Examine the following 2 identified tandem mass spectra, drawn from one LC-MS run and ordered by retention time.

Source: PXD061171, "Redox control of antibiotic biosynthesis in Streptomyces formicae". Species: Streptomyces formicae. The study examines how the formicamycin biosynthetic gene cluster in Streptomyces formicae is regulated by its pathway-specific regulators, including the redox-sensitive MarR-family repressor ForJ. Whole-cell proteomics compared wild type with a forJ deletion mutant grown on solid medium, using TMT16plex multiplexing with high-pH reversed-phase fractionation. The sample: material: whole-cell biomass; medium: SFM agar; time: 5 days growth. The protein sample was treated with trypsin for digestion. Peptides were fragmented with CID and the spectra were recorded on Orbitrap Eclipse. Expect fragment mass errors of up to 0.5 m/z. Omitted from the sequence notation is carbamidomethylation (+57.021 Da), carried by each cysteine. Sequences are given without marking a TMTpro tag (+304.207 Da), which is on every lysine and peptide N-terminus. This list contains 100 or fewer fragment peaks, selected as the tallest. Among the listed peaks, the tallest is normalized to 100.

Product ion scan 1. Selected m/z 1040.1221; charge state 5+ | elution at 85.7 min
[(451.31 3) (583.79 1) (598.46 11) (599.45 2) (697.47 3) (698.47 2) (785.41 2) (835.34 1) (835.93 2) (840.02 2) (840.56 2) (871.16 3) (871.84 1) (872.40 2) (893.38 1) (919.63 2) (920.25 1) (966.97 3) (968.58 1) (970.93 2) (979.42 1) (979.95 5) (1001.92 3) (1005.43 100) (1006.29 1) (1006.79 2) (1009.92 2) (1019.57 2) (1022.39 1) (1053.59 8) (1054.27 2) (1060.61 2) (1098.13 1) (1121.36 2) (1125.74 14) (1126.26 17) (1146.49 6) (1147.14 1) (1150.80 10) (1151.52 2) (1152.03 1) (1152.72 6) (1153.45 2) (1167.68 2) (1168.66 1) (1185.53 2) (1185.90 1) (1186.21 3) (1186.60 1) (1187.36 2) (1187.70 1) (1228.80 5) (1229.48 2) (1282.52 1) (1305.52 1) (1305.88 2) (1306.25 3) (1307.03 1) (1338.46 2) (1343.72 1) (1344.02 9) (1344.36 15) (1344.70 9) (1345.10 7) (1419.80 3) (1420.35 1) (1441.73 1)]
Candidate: AKADDSCTIVAGGTYDDSVGYFVRPTVVECADPENEVFK with an M+2 precursor [good, 85%]
Modifications: only the fixed ones
Taxon: Streptomyces formicae
Peak assignments: y2 at 598.46 | b32^3 at 1344.02 | b24^3 at 1053.59 | y3 at 697.47 | y1 at 451.31 | y2 M+1 at 599.45 | y15^2 at 1019.57 | y3 M+1 at 698.47

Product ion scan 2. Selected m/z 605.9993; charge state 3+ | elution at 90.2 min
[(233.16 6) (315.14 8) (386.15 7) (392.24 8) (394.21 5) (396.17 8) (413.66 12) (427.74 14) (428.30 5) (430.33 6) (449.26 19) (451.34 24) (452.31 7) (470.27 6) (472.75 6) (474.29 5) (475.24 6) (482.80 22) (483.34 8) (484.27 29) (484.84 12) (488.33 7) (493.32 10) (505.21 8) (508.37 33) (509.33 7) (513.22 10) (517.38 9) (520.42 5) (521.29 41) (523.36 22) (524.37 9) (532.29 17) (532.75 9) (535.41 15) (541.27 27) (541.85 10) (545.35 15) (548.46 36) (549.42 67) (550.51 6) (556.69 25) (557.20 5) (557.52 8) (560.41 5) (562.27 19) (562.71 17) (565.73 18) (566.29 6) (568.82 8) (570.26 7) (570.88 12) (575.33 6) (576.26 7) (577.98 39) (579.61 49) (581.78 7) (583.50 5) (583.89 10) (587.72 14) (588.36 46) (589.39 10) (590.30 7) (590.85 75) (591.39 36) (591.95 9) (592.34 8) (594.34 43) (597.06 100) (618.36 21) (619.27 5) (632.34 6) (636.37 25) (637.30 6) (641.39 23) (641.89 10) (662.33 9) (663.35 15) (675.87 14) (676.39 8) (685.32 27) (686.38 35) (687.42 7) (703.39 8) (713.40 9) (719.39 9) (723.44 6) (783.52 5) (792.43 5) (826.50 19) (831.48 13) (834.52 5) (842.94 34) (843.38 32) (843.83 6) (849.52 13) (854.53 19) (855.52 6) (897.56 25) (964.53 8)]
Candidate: FAYPAINVTSSQTL [good, 90%]
Modifications: only the fixed ones
Error: +1.2 ppm
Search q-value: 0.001
Peptide ends: one end was not made by the enzyme
Peak assignments: b8^2 at 590.85 | b3 at 686.38 | b13^2 at 842.94 | b7^2 at 541.27 | y6 at 636.37 | b9^2 at 641.39 | b2 at 523.36 | y6-18 at 618.36 | b5 at 854.53 | y5 at 535.41 | y8 at 849.52 | b2 M+1 at 524.37 | b3 M+1 at 687.42 | y6 M+1 at 637.30 | b5 M+1 at 855.52 | y2 at 233.16 | y4-18 at 430.33 | y6-18 M+1 at 619.27